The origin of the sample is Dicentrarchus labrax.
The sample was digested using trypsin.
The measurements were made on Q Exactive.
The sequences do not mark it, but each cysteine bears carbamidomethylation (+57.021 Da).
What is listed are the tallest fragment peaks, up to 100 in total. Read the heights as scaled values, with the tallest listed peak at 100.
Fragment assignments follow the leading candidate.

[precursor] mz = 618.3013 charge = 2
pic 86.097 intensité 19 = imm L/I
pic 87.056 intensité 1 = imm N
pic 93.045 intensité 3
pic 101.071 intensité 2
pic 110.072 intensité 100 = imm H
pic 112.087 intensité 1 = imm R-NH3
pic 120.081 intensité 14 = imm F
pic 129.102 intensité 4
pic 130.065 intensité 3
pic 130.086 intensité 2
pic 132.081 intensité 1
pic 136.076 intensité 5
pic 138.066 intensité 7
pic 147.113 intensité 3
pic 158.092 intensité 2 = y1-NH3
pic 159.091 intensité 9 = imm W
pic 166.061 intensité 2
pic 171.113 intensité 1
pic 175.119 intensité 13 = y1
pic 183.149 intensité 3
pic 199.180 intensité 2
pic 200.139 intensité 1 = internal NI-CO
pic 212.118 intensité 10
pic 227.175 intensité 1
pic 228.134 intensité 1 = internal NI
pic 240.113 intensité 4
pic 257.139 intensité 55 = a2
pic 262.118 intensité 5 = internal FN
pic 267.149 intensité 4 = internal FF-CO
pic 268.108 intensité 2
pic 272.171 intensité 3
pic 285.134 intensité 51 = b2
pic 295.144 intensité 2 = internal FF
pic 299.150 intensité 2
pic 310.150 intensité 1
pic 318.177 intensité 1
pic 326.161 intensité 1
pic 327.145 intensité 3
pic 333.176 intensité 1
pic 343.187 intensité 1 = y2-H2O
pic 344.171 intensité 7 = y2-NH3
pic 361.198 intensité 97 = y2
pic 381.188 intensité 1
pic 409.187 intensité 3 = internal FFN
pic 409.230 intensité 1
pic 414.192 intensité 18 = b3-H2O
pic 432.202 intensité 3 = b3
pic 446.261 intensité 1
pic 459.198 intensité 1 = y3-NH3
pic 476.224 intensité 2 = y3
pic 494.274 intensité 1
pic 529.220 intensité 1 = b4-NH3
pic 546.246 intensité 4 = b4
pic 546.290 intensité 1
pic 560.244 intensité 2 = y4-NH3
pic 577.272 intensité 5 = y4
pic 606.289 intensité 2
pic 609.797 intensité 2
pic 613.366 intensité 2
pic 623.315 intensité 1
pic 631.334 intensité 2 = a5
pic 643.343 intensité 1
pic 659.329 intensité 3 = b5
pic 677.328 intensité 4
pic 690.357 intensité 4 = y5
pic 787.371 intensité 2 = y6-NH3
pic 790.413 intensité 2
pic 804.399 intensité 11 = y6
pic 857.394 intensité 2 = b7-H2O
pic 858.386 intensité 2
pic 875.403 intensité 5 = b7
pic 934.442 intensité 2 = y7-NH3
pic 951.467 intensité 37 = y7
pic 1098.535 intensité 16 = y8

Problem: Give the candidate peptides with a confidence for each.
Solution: HFFNITDWR (almost certain)

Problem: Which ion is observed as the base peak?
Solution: m/z 110.072: imm H, the immonium ion of histidine.

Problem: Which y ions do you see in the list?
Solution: y1, y2, y3, y4, y5, y6, y7 and y8.